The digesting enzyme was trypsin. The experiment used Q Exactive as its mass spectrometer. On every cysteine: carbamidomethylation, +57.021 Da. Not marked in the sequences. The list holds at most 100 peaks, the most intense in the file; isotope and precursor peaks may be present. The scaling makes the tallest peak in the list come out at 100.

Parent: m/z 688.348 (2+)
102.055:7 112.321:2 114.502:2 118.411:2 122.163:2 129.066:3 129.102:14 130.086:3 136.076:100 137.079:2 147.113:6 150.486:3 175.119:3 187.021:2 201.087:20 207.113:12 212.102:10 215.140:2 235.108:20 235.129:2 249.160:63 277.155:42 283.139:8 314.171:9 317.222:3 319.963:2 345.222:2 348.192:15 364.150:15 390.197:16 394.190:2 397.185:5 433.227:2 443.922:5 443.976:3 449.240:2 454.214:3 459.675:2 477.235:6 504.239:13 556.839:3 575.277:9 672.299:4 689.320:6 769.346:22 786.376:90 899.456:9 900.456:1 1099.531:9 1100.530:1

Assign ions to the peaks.
* 147.113 = y1
* 390.197 = y4
* 504.239 = y5
* 575.277 = y6
* 786.376 = y8
* 899.456 = y9
* 1099.531 = y11
* 277.155 = b2
* 348.192 = b3
* 477.235 = b4
* 129.102 = y1-H2O
* 130.086 = y1-NH3
* 672.299 = y7-NH3
* 769.346 = y8-NH3
* 249.160 = a2
* 449.240 = a4
* 201.087 = int AE
* 207.113 = int YA-CO
* 212.102 = int PN
* 235.108 = int YA
* 283.139 = int PNA
* 314.171 = int AEL
* 364.150 = int YAE
* 397.185 = int PNAN
* 102.055 = immonium E
* 136.076 = immonium Y
* 137.079 = immonium Y iso1
* 900.456 = y9 iso1
* 1100.530 = y11 iso1

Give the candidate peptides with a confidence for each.
LYAELPNANGGEK, probability 99%

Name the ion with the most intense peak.
m/z 136.076 corresponds to immonium Y, i.e. the immonium ion of tyrosine.

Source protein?
Ig-like domain-containing protein (FUT82_10250, A0AAE6M7Y1, Treponema phagedenis), residues 856 to 868; the same sequence is also encoded elsewhere (other genes: 1).

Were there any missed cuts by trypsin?
It has none.